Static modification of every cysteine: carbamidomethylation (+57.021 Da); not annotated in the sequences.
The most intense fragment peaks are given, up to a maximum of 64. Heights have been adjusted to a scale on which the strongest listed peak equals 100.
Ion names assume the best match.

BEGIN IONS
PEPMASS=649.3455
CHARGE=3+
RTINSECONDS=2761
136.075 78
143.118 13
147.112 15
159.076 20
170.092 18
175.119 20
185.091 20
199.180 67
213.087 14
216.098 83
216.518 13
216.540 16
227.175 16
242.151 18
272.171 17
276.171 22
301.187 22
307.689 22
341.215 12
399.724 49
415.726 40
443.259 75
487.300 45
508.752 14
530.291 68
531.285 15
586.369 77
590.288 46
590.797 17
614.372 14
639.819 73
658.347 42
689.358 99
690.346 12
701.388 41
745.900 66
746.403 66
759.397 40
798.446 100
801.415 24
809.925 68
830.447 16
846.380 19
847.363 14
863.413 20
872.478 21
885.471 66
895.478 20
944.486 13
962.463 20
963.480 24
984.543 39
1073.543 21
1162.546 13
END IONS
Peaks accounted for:
y1 +R 175.119
y5 487.300
y6 +V 586.369
y7 +D 701.388
y8 +P 798.446
y8²⁺ 399.724
y9 +S 885.471
y10 +V 984.543
b2 +FK 276.171
b7 863.413
b8 +V 962.463
b9²⁺ +V 531.285
b7-NH3 846.380
Ranking:
1. FKNDNLMVVSPDVGGVVR: 0.99
PTMs: none; Theoretical neutral mass: 1945.0091 Da; Precursor error: +2.8 ppm; Matched intensity: 28%; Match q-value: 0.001

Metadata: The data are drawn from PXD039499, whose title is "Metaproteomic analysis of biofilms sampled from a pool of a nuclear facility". Sample details: organism: biofilm bacterial community (Sphingomonas, Caulobacter, Acidovorax); material: biofilm scraped from pool wall; setting: storage pool for radioactive materials in a nuclear facility. Digestion was done with trypsin. Which instrument? Q Exactive HF.